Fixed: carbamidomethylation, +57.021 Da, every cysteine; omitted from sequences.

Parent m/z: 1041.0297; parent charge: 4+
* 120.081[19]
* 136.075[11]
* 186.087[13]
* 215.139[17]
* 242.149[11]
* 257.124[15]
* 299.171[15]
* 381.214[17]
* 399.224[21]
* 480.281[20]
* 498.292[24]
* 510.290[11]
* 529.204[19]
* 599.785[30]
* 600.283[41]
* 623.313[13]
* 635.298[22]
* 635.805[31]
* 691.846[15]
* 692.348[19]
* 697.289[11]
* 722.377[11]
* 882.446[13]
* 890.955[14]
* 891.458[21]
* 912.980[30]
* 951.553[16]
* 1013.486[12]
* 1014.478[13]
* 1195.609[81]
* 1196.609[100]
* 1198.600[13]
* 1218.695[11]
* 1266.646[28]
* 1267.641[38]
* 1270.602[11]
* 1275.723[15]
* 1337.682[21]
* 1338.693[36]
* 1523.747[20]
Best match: TLTTVPDM[Oxidation]GEPSLTLYTAMGQIPM[Oxidation]GFTGPAVLQVTYVTK 35%; TLTTVPDMGEPSLTLYTAM[Oxidation]GQIPM[Oxidation]GFTGPAVLQVTYVTK 25%
Observed mass: 4160.090 Da
Ion assignments under the best match:
  120.08 immonium F
  136.08 immonium Y
  215.14 b2
  399.22 b4-H2O
  498.29 b5-H2O
  510.29 y4
  912.98 y17²⁺
  951.55 y8
  1218.70 y11
  1275.72 y12

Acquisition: Species of origin: Dreissena rostriformis bugensis. Experimental condition: material: digestive gland. The digesting enzyme was trypsin. The instrument was Q Exactive HF-X.